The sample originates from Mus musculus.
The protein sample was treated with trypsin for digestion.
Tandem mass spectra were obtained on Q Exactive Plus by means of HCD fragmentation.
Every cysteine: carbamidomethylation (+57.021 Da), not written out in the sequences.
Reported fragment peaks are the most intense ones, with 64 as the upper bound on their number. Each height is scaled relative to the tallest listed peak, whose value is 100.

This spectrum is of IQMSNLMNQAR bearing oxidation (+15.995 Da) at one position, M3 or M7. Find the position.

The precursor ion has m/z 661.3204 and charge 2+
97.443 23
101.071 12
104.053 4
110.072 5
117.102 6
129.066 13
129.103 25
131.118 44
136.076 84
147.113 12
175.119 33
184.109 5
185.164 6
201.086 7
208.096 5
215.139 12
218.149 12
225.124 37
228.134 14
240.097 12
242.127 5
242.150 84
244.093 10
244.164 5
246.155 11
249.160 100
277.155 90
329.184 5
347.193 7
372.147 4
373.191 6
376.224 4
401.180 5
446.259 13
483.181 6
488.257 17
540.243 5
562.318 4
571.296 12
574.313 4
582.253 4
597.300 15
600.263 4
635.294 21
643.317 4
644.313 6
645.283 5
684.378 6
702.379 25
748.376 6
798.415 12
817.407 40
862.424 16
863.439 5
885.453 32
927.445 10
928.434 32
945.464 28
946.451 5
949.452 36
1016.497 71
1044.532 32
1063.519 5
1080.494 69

Placement on M7 fits y5 at 635.294, y7 at 862.424 and y8 at 949.452; placement on M3 does not. The residue carrying it is M7: IQMSNLM(ox)NQAR.

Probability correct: 99%
Peak identities: {"imm(Q)": 101.071, "imm(M)": 104.053, "y1": 175.119, "b2-NH3": 225.124, "b2": 242.150, "y2": 246.155, "b3": 373.191, "y4": 488.257, "y5-CH4SO": 571.296, "y5": 635.294, "y6-CH4SO": 684.378, "y6": 748.376, "y7": 862.424, "y8-CH4SO": 885.453, "y8": 949.452, "y9-CH4SO": 1016.497, "y9": 1080.494}